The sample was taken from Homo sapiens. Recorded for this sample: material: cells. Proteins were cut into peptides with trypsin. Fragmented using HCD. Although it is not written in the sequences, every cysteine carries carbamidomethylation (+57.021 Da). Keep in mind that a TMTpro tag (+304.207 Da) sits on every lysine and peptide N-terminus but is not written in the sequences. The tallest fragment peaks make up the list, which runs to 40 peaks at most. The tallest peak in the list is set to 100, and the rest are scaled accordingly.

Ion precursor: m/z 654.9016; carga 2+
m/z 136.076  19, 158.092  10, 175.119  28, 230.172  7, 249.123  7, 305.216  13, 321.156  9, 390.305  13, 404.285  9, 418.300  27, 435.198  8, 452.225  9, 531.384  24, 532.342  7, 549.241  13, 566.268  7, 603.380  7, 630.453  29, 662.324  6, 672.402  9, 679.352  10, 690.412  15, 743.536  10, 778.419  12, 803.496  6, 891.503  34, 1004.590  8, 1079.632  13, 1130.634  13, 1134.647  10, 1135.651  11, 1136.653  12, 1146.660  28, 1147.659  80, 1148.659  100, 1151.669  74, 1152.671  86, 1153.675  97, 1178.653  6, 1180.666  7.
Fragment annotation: y1 +R = 175.119, y4 +GGY = 452.225, y5 +N = 566.268, y6 +L = 679.352, y7 +V = 778.419, y8 +L = 891.503, b1 +I = 418.300, b2 +L = 531.384, b3 +V = 630.453, b4 +L = 743.536, y1-NH3 = 158.092, y2-NH3 = 321.156, y4-NH3 = 435.198, y5-NH3 = 549.241, y6-NH3 = 662.324, a1 = 390.305, imm. Y = 136.076, cleaved tag = 305.216
Proposed peptides: {"ILVLNGGYR": "confident"}
Mods: only the fixed ones; Chemical formula: C54[13C]7H102N14[15N]2O15; Monoisotopic mass: 1307.7886 Da; Precursor mass error: +0.0 ppm; Residues whose order the peaks leave open: G6-Y8